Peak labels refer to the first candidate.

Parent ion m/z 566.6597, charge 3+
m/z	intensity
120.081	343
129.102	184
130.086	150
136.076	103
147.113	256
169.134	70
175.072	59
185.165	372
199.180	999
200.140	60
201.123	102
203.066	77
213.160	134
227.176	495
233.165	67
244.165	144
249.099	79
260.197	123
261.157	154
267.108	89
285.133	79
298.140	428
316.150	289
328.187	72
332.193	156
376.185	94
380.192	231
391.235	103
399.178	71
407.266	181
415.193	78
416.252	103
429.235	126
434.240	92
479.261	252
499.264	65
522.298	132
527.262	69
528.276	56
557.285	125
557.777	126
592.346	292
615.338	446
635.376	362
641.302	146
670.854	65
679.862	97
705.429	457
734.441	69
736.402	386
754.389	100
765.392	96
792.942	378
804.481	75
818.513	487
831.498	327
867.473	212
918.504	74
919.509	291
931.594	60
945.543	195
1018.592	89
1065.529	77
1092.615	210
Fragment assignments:
imm F: 120.081
y1-H2O: 129.102
y1-NH3: 130.086
y1: 147.113
internal-VL-CO: 185.165
a2: 199.180
internal-VL: 213.160
b2: 227.176
internal-EH-H2O: 249.099
y2: 260.197
internal-EH: 267.108
internal-HF: 285.133
internal-VLD: 328.187
internal-LDF: 376.185
internal-LEH: 380.192
internal-HFN: 399.178
y3: 407.266
y7++: 416.252
b7++: 434.240
y4: 522.298
internal-LEHF: 527.262
y10++: 615.338
y5: 635.376
y11-H2O++: 670.854
y11++: 679.862
y6: 734.441
y12++: 736.402
y13++: 792.942
y7: 831.498
b7: 867.473
y8: 945.543
y9: 1092.615
Call: ILLEHFNPVLDFIK [99%]
PTMs: none; Theoretical neutral mass: 1696.9552 Da; Precursor mass error: +1.2 ppm; Intensity explained: 59%; Backbone bonds with an ion: 13 of 13; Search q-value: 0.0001; Observed mass: 1696.957 Da
Apparently also in the isolation window: DSILLIFANK (2+, m/z 567.33): b2 203.066, y2 261.157, b3 316.150, y3 332.193, b4 429.235, y4 479.261, y5 592.346, y6 705.429, y7 818.513, y8 931.594

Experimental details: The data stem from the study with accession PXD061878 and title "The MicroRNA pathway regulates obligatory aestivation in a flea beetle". Taxonomy: Psylliodes chrysocephalus. Sample details: material: whole body, adult females (pool of 4). The protease here was trypsin. The peptide ions were fragmented by HCD; the mass spectrometer was Q Exactive.